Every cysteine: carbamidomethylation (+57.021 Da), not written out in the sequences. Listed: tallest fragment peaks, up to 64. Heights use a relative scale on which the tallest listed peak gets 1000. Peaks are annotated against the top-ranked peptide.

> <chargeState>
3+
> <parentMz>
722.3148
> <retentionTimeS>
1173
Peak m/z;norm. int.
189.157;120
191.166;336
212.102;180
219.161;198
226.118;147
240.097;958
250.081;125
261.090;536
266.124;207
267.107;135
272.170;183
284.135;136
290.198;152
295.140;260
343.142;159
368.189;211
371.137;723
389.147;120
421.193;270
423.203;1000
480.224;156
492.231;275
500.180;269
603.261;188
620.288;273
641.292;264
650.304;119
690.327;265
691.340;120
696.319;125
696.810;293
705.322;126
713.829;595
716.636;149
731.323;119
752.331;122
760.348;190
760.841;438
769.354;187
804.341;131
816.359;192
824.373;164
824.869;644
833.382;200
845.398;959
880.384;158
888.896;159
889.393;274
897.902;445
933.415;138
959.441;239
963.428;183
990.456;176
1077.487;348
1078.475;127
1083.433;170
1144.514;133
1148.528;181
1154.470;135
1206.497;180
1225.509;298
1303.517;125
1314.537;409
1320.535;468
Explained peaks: 284.135: y2 +QH; 421.193: y3 +H; 492.231: y4 +A; 620.288: y5 +Q; 845.398: y7 +PQ; 423.203: y7 2+; 959.441: y8 +N; 480.224: y8 2+; 1144.514: y10 +GQ; 641.292: y11 2+ +H; 705.322: y12 2+ +Q; 769.354: y13 2+ +Q; 833.382: y14 2+ +Q; 897.902: y15 2+ +E; 963.428: y16 2+ +M; 240.097: b2 +[Gln->pyro-Glu]-QQ; 371.137: b3 +M; 500.180: b4 +E; 1206.497: b10; 1320.535: b11 +N; 266.124: y2-H2O; 267.107: y2-NH3; 603.261: y5-NH3; 731.323: y6-NH3; 696.810: y12-NH3 2+; 760.841: y13-NH3 2+; 824.869: y14-NH3 2+; 888.896: y15-H2O 2+; 889.393: y15-NH3 2+; 1303.517: b11-NH3; 212.102: a2; 343.142: a3; 716.636: prec-NH3 3+; 226.118: internal PQ; 261.090: internal ME; 389.147: internal QME; 690.327: internal PQQAHQ
Likeliest peptide: [Gln->pyro-Glu]-QQMEQQQHGQNPQQAHQH [0.99]
Modified residues: cyclisation to pyroglutamate on the N-terminus | Formula: C87H129N33O31S | Calculated mass: 2163.9253 Da | Mass error: -1.3 ppm | Bond coverage: 13 of 17 | Organism: Homo sapiens | Observed mass: 2163.923 Da | Residues the ladder does not order: Q1-Q2, G9-Q10, P12-Q13, Q17-H18

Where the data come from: The sample analysed here came from Homo sapiens. The sample: strain: BT-474; material: cultured breast cancer cells; extract: full proteome, hydrophilic strong anion exchange fractionation; fraction: 7. Precursor fragmentation: HCD.